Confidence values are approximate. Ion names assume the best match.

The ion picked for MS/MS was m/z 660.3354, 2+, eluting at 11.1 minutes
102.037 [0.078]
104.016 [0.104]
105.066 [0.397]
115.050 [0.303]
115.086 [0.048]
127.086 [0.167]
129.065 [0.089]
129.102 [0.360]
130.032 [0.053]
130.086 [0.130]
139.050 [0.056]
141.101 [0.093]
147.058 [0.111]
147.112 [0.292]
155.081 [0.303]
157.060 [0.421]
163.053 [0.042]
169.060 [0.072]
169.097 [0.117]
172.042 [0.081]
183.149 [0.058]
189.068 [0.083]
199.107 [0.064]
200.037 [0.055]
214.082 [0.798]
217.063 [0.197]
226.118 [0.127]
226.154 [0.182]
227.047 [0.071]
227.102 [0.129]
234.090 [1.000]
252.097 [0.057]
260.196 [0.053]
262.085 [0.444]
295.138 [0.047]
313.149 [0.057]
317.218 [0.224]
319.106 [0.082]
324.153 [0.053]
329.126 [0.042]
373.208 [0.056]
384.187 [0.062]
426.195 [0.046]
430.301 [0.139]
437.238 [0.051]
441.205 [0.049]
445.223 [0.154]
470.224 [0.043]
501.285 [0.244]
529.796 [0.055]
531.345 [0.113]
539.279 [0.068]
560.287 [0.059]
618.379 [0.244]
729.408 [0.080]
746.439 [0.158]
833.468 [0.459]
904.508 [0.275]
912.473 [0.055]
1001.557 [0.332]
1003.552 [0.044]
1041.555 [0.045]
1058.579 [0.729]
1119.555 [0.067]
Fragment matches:
234.09: a(2)
1058.58: y(11)
833.47: y(8)
262.09: b(2)
129.10: y(1)-H2O
1001.56: y(10)
155.08: internal-GP
147.11: y(1)
904.51: y(9)
501.29: y(10) 2+
618.38: y(6)
317.22: y(3)
127.09: internal-GP-CO
746.44: y(7)
430.30: y(4)
130.09: y(1)-NH3
226.12: internal-GPA
169.10: internal-PA
531.35: y(5)
141.10: internal-PA-CO
319.11: b(3)
729.41: y(7)-NH3
384.19: internal-PASQ
313.15: internal-GPAS
529.80: y(11) 2+
260.20: y(2)
1041.56: y(11)-NH3
329.13: internal-C[Propionamide]GP
Best candidate: SC[Propionamide]GPASQSTLGLK, 75%; none of these, 25%

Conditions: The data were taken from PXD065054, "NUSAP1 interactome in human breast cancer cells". The sample analysed here came from Homo sapiens. Flag-tagged NUSAP1 was immunoprecipitated from MG132-treated triple-negative breast cancer cells to identify its binding partners. The interactome was used to find transcriptional corepressors that link NUSAP1 to HIF repression. Conditions of this sample: strain: MDA-MB-231; material: cell lysate; genotype: stable Flag-NUSAP1 expression; health: triple-negative breast cancer; treatment: MG132; dose: 10 µM; time: 6 h; extract: anti-Flag immunoprecipitation. Digestion was done with trypsin. Mass spectrometer: Q Exactive HF. Fragmentation method: HCD.